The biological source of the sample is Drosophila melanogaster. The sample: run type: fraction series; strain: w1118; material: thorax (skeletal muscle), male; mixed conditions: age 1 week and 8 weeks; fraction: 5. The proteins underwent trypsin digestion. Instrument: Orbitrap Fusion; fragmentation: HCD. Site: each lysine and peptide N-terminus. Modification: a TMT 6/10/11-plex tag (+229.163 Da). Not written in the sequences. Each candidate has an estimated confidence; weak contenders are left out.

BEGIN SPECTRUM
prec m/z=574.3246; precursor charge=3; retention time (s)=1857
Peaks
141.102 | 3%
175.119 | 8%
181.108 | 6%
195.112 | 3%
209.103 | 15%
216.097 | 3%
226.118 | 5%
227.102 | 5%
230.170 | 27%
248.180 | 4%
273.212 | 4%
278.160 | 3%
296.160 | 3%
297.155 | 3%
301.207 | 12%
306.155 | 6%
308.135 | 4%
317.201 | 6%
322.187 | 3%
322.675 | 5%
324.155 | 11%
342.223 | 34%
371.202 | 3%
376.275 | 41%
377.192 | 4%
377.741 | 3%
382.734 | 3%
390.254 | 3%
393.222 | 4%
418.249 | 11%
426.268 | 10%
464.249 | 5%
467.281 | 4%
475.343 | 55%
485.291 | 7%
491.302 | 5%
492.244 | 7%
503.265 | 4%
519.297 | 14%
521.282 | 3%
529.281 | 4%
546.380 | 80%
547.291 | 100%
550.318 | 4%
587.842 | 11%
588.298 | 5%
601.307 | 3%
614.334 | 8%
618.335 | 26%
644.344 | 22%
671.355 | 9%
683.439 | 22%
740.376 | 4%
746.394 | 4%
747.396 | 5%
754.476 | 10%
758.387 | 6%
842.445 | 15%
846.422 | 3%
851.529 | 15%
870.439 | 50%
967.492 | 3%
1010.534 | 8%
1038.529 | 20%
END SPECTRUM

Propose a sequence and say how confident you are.
STEPPEPAHAVK
Reliability: almost certain, 99%

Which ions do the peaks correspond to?
y1 (376.275), y2 (475.343), y3 (546.380), y4 (683.439), y4^2+ (342.223), y5 (754.476), y5^2+ (377.741), y6 (851.529), y6^2+ (426.268), y9^2+ (587.842), b1 (317.201), b2 (418.249), b3 (547.291), b4 (644.344), b6 (870.439), b7 (967.492), b8 (1038.529), b9^2+ (588.298), b3-H2O (529.281), a2 (390.254), a3 (519.297), a6 (842.445), a8 (1010.534), int(AH-CO) (181.108), int(PP) (195.112), int(AH) (209.103), int(EP) (227.102), int(PAH) (306.155), int(EPP) (324.155), int(PAHA) (377.192), int(PPEPA) (492.244), tag ion (230.170)
Probably co-isolated: APSEGSSQQPQAFR (3+), giving y1 (175.119), y2 (322.187), y3 (393.222), b3 (485.291), y4 (521.282), b4 (614.334), y5 (618.335), b5 (671.355), y6 (746.394), b6 (758.387)